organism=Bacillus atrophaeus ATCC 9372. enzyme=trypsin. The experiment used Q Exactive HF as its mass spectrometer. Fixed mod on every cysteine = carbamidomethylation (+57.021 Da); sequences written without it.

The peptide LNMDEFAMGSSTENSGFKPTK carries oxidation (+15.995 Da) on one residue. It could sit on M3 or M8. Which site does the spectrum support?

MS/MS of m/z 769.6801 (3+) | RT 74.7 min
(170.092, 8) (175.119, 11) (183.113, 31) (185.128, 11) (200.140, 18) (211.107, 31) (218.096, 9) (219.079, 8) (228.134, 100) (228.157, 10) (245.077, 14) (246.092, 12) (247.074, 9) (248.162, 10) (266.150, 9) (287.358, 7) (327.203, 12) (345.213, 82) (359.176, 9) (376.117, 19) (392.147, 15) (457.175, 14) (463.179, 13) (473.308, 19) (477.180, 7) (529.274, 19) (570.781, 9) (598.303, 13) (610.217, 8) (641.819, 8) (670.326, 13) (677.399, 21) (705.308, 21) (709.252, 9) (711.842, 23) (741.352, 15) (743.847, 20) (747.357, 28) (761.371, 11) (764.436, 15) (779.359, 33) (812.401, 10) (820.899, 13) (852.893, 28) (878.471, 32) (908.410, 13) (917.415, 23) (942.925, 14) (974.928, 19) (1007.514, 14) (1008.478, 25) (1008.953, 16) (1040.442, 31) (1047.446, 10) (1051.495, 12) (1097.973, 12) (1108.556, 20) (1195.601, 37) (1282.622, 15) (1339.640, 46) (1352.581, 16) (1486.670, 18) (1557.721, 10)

M8 accounts for y15^2 at 779.359, y16^2 at 852.893 and y17^2 at 917.415, which M3 cannot do. With the modification at M8, the peptide reads LNMDEFAM[+15.9949]GSSTENSGFKPTK.

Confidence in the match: firm, 99%
Peak assignments:
| m/z | ion |
|---|---|
| 200.140 | a2 |
| 211.107 | b2-17 |
| 218.096 | internal-NM-28 |
| 219.079 | internal-AM[+15.9949] |
| 228.134 | b2 |
| 228.157 | y4-18^2 |
| 245.077 | internal-DE |
| 246.092 | internal-NM |
| 247.074 | internal-MD |
| 248.162 | y2 |
| 327.203 | y3-18 |
| 345.213 | y3 |
| 359.176 | b3 |
| 376.117 | internal-MDE |
| 392.147 | internal-DEF |
| 457.175 | b4-17 |
| 463.179 | internal-DEFA |
| 473.308 | y4 |
| 598.303 | y11^2 |
| 641.819 | y12^2 |
| 670.326 | y13^2 |
| 677.399 | y6 |
| 711.842 | y14-64^2 |
| 743.847 | y14^2 |
| 764.436 | y7 |
| 779.359 | y15^2 |
| 820.899 | y16-64^2 |
| 852.893 | y16^2 |
| 878.471 | y8 |
| 908.410 | y17-18^2 |
| 917.415 | y17^2 |
| 974.928 | y18^2 |
| 1007.514 | y9 |
| 1040.442 | y19^2 |
| 1108.556 | y10 |
| 1195.601 | y11 |
| 1282.622 | y12 |
| 1339.640 | y13 |
| 1486.670 | y14 |
| 1557.721 | y15 |